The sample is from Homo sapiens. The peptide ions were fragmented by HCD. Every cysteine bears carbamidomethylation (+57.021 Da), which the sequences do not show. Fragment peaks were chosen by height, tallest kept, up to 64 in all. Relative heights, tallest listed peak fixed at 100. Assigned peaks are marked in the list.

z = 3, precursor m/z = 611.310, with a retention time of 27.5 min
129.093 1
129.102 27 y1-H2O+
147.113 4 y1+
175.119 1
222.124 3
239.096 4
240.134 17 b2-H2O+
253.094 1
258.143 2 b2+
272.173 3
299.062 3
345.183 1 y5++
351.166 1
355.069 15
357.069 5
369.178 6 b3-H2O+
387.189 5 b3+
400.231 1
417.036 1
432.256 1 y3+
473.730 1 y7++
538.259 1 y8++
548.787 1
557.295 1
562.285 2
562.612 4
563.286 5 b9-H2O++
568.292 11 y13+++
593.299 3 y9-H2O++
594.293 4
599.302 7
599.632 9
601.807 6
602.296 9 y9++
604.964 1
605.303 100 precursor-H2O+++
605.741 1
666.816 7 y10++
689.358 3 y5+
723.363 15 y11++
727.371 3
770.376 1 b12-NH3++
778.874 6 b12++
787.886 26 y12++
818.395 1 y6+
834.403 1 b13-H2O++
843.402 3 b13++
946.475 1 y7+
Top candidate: EKELEKEQEQEREK (prob. 0.99)
PTMs: none | Monoisotopic mass: 1830.8959 Da | Backbone bonds with an ion: 12 of 13 | Order not shown by the fragments: Q10-E11